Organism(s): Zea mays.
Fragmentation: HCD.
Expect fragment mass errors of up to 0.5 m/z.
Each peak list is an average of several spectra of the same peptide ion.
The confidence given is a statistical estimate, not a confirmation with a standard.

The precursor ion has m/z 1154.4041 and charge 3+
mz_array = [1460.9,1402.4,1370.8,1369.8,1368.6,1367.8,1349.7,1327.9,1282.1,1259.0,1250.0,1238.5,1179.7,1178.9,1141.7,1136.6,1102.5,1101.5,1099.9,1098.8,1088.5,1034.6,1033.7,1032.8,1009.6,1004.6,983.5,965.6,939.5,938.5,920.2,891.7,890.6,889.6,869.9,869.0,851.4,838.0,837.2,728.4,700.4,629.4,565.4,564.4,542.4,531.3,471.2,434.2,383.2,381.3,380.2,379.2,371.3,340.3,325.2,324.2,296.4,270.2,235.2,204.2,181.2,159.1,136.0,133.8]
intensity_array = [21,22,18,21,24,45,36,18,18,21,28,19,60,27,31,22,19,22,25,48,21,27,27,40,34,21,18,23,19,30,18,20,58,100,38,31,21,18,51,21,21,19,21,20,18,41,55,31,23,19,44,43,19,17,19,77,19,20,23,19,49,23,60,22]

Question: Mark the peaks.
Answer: 434.2 -> y3, 531.3 -> y4, 851.4 -> y6, 938.5 -> y7, 1101.5 -> y8, 1238.5 -> y9, 1009.6 -> y16++, 1178.9 -> y19++, 1259.0 -> y20++, 1367.8 -> y22++, 1460.9 -> y23++, 324.2 -> b2, 471.2 -> b3, 542.4 -> b4, 728.4 -> b5, 837.2 -> b14++, 1250.0 -> y20-H2O++, 136.0 -> imm(Y), 159.1 -> imm(W), 939.5 -> y7 iso1, 1102.5 -> y8 iso1

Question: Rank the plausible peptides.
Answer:
1. YC(+57.02)FAWGC(+57.02)C(+57.02)PLEGATC(+57.02)C(+57.02)DDHYSC(+57.02)C(+57.02)PHDY, probability 99%

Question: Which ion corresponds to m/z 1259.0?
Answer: The annotation at m/z 1259.0 is y20++, which stands for the last 20 residues (CPLEGATCCDDHYSCCPHDY), charge 2+.

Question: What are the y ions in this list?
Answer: y3, y4, y6, y7, y8, y9, y16, y19, y20, y22 and y23.

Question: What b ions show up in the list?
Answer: b2, b3, b4, b5 and b14.